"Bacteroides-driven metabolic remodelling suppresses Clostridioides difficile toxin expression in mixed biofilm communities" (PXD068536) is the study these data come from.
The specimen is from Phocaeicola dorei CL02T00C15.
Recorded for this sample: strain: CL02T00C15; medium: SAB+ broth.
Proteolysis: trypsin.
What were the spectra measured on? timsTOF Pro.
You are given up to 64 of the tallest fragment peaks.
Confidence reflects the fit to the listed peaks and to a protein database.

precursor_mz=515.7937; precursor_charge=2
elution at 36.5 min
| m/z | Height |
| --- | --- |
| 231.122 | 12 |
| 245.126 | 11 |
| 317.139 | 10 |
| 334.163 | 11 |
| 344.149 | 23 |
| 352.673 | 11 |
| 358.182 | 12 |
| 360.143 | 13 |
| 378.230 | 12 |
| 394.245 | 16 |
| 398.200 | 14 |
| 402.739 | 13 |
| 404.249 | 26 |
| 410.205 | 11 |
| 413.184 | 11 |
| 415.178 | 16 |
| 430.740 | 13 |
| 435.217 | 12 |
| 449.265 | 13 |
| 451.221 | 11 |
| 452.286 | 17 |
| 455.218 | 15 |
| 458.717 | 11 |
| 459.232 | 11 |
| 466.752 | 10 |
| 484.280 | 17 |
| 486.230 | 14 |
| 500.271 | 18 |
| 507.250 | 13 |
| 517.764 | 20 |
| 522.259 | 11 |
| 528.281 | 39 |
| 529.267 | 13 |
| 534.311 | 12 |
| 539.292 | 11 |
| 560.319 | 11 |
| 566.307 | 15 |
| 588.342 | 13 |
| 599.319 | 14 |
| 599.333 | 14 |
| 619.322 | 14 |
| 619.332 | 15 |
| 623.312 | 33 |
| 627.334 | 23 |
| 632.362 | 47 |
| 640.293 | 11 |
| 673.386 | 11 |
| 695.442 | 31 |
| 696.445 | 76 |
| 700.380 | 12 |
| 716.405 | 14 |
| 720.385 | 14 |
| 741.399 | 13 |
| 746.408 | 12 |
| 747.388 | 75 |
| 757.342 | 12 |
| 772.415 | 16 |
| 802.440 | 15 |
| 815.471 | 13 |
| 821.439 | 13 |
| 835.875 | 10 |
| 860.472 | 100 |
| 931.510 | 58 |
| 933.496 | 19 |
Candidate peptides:
  VALDDIAVSK, 0.99
Modified residues: none | Intensity explained: 28% | Bond coverage: 5 of 9 | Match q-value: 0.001 | From protein: DNA helicase RecQ (recQ, A0A5C6KYY2) | Residues: 637-646 | Measured neutral mass: 1029.573 Da | Order not fixed by the main ion series: D5-I6, A7-K10
Annotated peaks: 860.472 y8, 747.388 y7, 931.510 y9, 632.362 y6, 404.249 y4, 627.334 b6, 430.740 y8++